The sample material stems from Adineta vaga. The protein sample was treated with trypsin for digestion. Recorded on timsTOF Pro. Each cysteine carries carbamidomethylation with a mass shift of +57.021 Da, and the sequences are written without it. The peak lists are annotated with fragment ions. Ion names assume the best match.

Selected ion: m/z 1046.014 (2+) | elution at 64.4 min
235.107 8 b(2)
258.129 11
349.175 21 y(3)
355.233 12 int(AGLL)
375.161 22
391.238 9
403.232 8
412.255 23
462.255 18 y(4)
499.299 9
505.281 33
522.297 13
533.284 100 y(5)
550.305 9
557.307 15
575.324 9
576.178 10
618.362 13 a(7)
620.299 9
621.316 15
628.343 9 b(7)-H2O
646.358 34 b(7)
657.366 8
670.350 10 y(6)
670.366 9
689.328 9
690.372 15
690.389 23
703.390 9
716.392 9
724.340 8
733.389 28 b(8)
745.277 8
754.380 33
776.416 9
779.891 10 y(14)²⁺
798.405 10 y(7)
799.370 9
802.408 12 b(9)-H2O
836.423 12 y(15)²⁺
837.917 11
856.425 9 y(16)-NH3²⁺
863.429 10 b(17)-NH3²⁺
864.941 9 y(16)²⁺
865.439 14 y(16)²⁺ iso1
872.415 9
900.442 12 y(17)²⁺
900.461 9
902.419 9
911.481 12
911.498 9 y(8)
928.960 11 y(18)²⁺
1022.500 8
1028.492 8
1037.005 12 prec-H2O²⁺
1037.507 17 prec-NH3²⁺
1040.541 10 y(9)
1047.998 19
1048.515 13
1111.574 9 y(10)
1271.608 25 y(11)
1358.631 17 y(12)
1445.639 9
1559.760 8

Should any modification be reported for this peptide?
No.

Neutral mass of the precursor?
The value is 2090.013 Da, the product of (m/z − 1.00728) and 2.

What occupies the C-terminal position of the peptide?
Lysine, symbol K.

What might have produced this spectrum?
AYGAGLLSSCAELQHALSDK - 99%

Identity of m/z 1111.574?
Identity of m/z 1111.574: y(10) - the last 10 residues (AELQHALSDK), charge 1+.

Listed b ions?
b2, b7 and b8.

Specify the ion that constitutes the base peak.
At m/z 533.284: y(5), corresponding to the last 5 residues (ALSDK), charge 1+.

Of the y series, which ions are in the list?
y3, y4, y5, y6, y7, y8, y9, y10, y11, y12, y14, y15, y16, y17 and y18.